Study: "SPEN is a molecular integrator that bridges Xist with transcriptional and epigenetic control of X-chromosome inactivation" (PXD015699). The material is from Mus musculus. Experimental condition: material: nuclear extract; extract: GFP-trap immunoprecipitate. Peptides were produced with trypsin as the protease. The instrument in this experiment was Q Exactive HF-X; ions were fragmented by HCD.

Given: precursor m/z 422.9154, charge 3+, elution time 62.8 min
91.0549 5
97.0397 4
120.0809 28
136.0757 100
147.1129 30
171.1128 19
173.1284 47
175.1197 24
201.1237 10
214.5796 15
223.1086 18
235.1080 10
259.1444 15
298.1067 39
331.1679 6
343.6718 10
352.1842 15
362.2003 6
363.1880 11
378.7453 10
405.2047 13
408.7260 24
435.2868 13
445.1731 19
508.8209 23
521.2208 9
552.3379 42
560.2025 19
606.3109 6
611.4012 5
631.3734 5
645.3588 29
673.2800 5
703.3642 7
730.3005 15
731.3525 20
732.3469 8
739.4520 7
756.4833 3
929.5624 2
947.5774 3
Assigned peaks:
y1 +R	175.1197
y6	756.4833
y6 2+	378.7453
y7 2+ +I	435.2868
y8 2+ +F	508.8209
y9 2+ +S	552.3379
y5-NH3	611.4012
y6-NH3	739.4520
a2	223.1086
imm(F)	120.0809
imm(Y)	136.0757
Potential peptides:
1. YSFIQALIRR	99%
Formula: C59H95N17O14
Share of listed intensity explained: 39%
Bond coverage: 5 of 9
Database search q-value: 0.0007
Organism: Mus musculus